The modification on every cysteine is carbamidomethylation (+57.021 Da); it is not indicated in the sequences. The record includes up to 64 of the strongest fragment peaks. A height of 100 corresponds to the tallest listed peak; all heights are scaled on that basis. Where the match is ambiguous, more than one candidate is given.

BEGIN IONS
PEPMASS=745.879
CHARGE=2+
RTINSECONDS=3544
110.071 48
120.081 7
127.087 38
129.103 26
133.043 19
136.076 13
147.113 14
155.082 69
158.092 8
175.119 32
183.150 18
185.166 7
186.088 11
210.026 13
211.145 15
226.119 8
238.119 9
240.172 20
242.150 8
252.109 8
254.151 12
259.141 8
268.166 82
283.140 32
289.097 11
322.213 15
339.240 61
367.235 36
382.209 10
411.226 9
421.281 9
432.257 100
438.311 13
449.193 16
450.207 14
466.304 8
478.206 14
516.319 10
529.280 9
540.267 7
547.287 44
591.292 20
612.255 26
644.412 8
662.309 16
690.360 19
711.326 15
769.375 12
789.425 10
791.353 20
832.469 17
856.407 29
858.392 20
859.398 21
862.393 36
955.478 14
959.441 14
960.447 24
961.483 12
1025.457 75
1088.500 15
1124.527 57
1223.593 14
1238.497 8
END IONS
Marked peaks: [(175.12, "y1"), (432.26, "y4"), (547.29, "y5"), (662.31, "y6"), (791.35, "y7"), (862.39, "y8"), (1025.46, "y9"), (1124.53, "y10"), (1223.59, "y11"), (155.08, "b2"), (268.17, "b3"), (367.24, "b4"), (466.30, "b5"), (158.09, "y1-NH3"), (259.14, "y2-NH3"), (127.09, "a2"), (240.17, "a3"), (339.24, "a4"), (438.31, "a5"), (183.15, "int. PL-CO"), (211.15, "int. PL"), (136.08, "Y immonium")]
Likeliest peptide: GPLVVYAEDN[Deamidated]GVTR (confidence 99%)
Modified residues: deamidation on N10; Chemical formula: C65H103N17O23; Monoisotopic mass: 1489.7413 Da; Backbone bonds with an ion: 10 of 13; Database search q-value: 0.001

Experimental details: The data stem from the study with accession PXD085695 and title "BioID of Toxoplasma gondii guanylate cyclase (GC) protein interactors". The origin of the sample is Toxoplasma gondii RH. Experimental condition: strain: RH; material: tachyzoites (purified from human foreskin fibroblasts); treatment: biotin 160 µM; time: 18 h; medium: D10 medium on human foreskin fibroblasts; extract: streptavidin pull-down of biotinylated proteins, on-bead trypsin digest. Digestion was done with trypsin. Source instrument: Q Exactive.